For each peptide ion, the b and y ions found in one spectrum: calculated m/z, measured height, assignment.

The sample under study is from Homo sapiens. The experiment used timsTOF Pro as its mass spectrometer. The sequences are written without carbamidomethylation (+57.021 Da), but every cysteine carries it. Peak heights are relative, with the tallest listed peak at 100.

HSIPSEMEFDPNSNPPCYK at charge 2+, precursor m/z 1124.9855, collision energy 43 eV
225.098 55 b2
310.176 43 y2
338.182 100 b3
435.235 30 b4
522.267 34 b5
567.260 13 y4
651.310 30 b6
664.312 49 y5
778.355 39 y6
782.350 42 b7
865.387 27 y7
911.393 46 b8
1058.461 6 b9
1076.483 8 y9
1173.488 48 b10
1191.510 29 y10
1338.578 17 y11

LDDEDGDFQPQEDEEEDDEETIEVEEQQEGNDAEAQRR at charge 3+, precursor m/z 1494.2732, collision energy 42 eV
423.215 100 y7++
473.188 53 b4
508.747 38 y9++
637.298 32 y11++
659.358 47 y5
760.263 23 b7
830.370 44 y14++
879.904 49 y15++
907.332 56 b8
1035.390 5 b9
1051.491 51 y18++

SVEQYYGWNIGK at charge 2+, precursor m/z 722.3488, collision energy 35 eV
316.150 35 b3
317.218 85 y3
431.261 82 y4
444.209 31 b4
607.272 46 b5
617.341 37 y5
674.362 100 y6
770.336 43 b6
827.357 48 b7
837.425 57 y7
1000.489 33 y8
1240.563 32 b10
1257.590 8 y10

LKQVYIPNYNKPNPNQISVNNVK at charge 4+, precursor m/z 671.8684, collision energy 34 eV
316.692 100 b5++
360.224 48 y3
370.245 38 b3
469.313 66 b4
474.267 27 y4
556.807 37 y10++
560.313 23 b9++
573.336 42 y5
617.335 12 b10++
632.377 61 b5
660.367 85 y6
662.354 66 y12++
745.461 38 b6
773.452 39 y7
783.423 32 y14++
786.930 45 b13++
864.955 57 y15++
892.478 26 b15++
921.977 43 y16++
956.556 22 b8
970.503 32 y17++
1112.606 29 y10

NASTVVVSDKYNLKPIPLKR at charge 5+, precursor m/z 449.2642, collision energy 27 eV
257.179 52 y4++
303.214 40 y2
416.298 37 y3
513.351 74 y4
621.390 51 y10++
626.435 79 y5
671.372 46 b7
723.488 100 y6
742.951 68 y12++
786.467 59 y13++
851.583 37 y7
964.667 50 y8
1078.709 21 y9

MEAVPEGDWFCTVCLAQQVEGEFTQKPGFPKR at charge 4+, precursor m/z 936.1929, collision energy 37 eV
332.127 44 b3
431.196 18 b4
529.809 100 y9++
547.335 49 y4
696.375 57 y12++
829.340 34 b8
874.460 42 y15++
938.489 99 y16++
974.008 57 y17++
1290.639 37 y22++

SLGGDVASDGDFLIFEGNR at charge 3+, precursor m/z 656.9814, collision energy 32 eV
289.162 7 y2
311.651 8 y5++
346.183 10 y3
424.735 8 y7++
430.193 10 b5
475.226 33 y4
529.262 10 b6
584.293 9 y10++
600.299 9 b7
622.294 100 y5
685.323 6 y12++
687.331 11 b8
720.841 7 y13++
735.378 69 y6
770.376 3 y14++
802.358 4 b9
848.462 25 y7
859.379 5 b10
974.406 9 b11
995.531 6 y8
1110.558 8 y9
1121.475 15 b12
1167.579 5 y10
1234.559 5 b13